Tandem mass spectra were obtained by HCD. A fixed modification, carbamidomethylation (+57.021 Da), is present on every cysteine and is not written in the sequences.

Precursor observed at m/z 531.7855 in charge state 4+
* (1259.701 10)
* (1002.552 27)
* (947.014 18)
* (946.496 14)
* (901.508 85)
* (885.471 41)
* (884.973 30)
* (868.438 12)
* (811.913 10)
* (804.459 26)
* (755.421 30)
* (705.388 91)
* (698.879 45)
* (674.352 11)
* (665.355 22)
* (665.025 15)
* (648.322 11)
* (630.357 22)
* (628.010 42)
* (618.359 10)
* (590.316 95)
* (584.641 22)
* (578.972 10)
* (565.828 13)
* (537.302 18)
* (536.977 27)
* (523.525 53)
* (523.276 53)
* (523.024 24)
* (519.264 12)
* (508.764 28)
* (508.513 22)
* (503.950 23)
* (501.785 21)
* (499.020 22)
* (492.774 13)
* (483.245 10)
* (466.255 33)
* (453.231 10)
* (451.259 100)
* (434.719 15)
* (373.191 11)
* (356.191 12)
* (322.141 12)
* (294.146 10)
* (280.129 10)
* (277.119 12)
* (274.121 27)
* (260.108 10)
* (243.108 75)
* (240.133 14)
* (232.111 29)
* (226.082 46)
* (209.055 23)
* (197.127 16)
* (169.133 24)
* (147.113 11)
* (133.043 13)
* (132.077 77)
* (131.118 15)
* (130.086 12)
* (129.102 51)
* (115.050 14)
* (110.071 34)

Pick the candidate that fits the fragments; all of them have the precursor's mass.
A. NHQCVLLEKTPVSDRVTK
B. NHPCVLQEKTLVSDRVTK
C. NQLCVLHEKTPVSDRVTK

NQLCVLHEKTPVSDRVTK, choice C. Compare the matched b and y ions: 11 for A, 4 for B and 21 for C.

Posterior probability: 99%
Peak identities:
- 451.259: y8++
- 590.316: y15+++
- 705.388: y6
- 901.508: y8
- 243.108: b2
- 129.102: y1-H2O
- 226.082: b2-NH3
- 698.879: y12++
- 628.010: y16+++
- 885.471: y15++ 13C
- 110.071: imm H
- 466.255: y12+++
- 884.973: y15++
- 755.421: y13++
- 232.111: internal-CV-CO
- 1002.552: y9
- 536.977: y14+++
- 274.121: internal-LC
- 804.459: y7
- 169.133: internal-PV-CO
- 503.950: y13+++
- 630.357: y11++
- 501.785: y9++
- 197.127: internal-PV
- 133.043: imm C(cam)
- 492.774: y9-H2O++
- 565.828: y10++
- 130.086: y1-NH3
- 356.191: b3
- 373.191: internal-LCV
- 147.113: y1
- 618.359: y5
- 260.108: internal-CV
- 1259.701: y11